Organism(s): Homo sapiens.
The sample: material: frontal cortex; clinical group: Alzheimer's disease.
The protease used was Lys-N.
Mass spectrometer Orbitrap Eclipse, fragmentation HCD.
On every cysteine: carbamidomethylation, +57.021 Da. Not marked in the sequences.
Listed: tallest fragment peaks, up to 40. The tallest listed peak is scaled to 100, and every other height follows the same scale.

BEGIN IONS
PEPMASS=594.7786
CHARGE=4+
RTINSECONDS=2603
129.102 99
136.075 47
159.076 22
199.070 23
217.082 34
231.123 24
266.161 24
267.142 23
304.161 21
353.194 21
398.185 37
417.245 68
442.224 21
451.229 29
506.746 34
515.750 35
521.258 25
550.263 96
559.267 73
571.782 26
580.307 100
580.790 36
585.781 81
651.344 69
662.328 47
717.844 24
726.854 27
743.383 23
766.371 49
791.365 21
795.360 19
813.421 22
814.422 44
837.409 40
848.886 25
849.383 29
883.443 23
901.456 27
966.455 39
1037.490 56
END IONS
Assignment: KHSPTEDEESAKAEADAYIRE
Posterior probability: 99%
Modified residues: none | Theoretical neutral mass: 2375.0877 Da | Precursor error: -1.0 ppm | Share of listed intensity explained: 55% | Bonds covered: 14 of 20 | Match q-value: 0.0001 | Taxon: Homo sapiens | Residues whose order the peaks leave open: K1-H2, P4-E6, S10-K12, R20-E21
Peak labels: Imm-Y (136.075), SA internal (159.076), ES-H2O internal (199.070), ES internal (217.082), b(2) (266.161), b(5)-H2O++ (267.142), y(2) (304.161), b(3) (353.194), b(7)++ (398.185), y(3) (417.245), y(4) (580.307), y(5) (651.344), y(12)++ (662.328), y(13)-H2O++ (717.844), y(13)++ (726.854), y(6) (766.371), y(14)++ (791.365), b(7) (795.360), y(7) (837.409), y(15)++ (848.886), y(15)++ isotope (849.383), y(8) (966.455), y(9) (1037.490)